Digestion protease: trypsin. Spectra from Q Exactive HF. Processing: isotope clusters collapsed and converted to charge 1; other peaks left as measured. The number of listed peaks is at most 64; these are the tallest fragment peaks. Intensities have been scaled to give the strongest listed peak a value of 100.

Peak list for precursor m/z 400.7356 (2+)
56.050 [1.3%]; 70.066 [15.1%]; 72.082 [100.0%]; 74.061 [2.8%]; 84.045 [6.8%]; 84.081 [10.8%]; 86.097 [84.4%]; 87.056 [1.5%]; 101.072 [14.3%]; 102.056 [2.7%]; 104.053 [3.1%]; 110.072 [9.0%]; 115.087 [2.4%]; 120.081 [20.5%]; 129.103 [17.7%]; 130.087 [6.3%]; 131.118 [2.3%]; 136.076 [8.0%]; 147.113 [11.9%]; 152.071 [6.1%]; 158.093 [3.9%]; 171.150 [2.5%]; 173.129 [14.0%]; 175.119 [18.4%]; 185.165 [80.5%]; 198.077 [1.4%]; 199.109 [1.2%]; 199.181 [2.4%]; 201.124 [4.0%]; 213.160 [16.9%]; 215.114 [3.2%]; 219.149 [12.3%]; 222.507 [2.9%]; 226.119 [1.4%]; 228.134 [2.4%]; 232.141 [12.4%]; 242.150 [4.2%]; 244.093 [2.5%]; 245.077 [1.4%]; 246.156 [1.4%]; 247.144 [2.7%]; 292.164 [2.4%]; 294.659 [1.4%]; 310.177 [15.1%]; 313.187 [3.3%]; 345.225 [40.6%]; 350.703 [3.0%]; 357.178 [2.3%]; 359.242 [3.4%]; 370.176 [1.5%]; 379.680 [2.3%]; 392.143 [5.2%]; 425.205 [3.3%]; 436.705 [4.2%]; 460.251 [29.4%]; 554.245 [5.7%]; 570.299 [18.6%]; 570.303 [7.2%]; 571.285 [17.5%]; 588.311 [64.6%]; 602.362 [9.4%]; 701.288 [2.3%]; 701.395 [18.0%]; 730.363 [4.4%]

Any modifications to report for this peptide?
Nope.

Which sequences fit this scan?
VLQDLGR (99%)

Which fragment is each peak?
72.082: imm V
84.045: imm Q-NH3
86.097: imm L/I
101.072: imm Q
158.093: y1-NH3
175.119: y1
185.165: a2
213.160: b2
215.114: y2-NH3
232.141: y2
242.150: int. LQ
244.093: int. QD
294.659: y5++
345.225: y3
357.178: int. LQD
460.251: y4
570.299: y5-H2O
571.285: y5-NH3
588.311: y5
701.395: y6

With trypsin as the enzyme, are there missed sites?
No missed cleavages.

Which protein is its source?
Signal recognition particle 54 kDa protein (SMACR_05070, A0A8S8ZRL2), residues 2 to 8.

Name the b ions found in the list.
b2.

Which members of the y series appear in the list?
y1, y2, y3, y4, y5 and y6.